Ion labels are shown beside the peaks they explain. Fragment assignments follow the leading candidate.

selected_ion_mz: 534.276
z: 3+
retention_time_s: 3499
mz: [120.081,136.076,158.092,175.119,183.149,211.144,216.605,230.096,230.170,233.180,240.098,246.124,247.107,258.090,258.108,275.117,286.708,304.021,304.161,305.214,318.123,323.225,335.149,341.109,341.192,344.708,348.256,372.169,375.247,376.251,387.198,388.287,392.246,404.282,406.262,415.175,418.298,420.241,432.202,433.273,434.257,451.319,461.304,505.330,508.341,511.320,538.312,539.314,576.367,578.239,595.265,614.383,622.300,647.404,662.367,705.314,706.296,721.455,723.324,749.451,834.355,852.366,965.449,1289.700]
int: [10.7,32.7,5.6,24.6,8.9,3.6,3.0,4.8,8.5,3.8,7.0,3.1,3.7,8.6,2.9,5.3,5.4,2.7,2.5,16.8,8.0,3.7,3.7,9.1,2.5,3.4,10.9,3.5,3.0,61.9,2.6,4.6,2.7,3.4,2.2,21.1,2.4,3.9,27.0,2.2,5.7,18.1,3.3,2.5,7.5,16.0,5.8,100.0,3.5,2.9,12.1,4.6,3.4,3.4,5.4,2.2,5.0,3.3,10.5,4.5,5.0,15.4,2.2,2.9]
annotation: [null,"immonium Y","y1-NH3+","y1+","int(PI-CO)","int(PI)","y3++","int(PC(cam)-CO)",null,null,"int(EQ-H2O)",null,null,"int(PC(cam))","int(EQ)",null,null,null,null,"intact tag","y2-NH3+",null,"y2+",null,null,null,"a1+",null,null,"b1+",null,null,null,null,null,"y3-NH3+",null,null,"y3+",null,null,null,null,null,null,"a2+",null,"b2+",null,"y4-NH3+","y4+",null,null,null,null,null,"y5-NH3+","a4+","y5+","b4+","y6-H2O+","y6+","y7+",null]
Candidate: (tmtpro)-AYPIEQYPC(cam)R - 99%
Modifications: a TMTpro tag on the N-terminus and carbamidomethylation on C9
Chemical formula: C66[13C]7H110N16[15N]2O20S
Calculated monoisotopic mass: 1599.8040 Da
Cleavages seen: 9 of 9
Taxon: Rattus norvegicus
Measured neutral mass: 1599.806 Da

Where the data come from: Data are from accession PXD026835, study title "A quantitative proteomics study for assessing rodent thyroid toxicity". Biological source: Rattus norvegicus. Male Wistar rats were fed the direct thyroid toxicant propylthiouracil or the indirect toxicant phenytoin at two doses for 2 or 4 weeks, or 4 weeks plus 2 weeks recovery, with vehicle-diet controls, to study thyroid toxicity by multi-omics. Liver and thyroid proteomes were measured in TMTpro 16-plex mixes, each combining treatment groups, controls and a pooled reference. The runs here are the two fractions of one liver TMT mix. Experimental condition: strain: Wistar (RjHan:WI), male; material: liver; fraction: 2. Cleaved with trypsin. The instrument was Q Exactive HF, and the fragmentation method was HCD.